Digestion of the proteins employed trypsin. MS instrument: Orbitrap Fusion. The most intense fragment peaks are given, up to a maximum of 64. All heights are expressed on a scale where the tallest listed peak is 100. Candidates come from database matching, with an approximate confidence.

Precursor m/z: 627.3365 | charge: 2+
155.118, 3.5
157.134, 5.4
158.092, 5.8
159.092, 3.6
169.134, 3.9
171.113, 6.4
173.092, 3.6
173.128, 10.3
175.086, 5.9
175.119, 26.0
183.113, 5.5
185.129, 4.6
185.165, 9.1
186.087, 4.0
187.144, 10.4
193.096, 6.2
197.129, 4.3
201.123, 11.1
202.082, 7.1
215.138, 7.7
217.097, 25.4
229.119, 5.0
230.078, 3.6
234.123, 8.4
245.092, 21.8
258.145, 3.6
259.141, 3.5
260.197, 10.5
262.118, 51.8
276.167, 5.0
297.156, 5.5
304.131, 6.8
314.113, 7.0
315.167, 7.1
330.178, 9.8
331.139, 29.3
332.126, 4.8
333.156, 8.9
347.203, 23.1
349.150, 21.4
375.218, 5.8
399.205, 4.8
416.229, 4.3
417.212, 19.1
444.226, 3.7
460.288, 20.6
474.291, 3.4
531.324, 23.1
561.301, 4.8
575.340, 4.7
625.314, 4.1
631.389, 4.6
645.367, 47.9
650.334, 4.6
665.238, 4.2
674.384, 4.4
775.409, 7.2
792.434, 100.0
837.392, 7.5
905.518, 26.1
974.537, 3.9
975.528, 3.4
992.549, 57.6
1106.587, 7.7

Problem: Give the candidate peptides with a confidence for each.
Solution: FNSLFNAIATR
P(correct): 0.99

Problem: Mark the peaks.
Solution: 157.13 (AI-CO internal), 158.09 (y1-NH3), 173.09 (AT internal), 173.13 (SL-CO internal), 175.12 (y1), 183.11 (SL-H2O internal), 185.13 (AI internal), 186.09 (NA internal), 201.12 (SL internal), 202.08 (NS internal), 234.12 (a2), 245.09 (b2-NH3), 259.14 (y2-NH3), 262.12 (b2), 276.17 (y2), 297.16 (NSL-H2O internal), 315.17 (NSL internal), 330.18 (y3-NH3), 331.14 (b3-H2O), 332.13 (b3-NH3), 333.16 (FNA internal), 347.20 (y3), 349.15 (b3), 444.23 (b4-H2O), 460.29 (y4), 531.32 (y5), 645.37 (y6), 775.41 (y7-NH3), 792.43 (y7), 905.52 (y8), 974.54 (y9-H2O), 975.53 (y9-NH3), 992.55 (y9), 1106.59 (y10)

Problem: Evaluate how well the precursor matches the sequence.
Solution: Error in ppm: +1.6 (calculated m/z 627.3355).

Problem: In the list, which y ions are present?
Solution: y1, y2, y3, y4, y5, y6, y7, y8, y9 and y10.

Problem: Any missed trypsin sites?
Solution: None present.

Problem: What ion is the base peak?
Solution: m/z 792.434 is due to y7, that is, the last 7 residues (FNAIATR), charge 1+.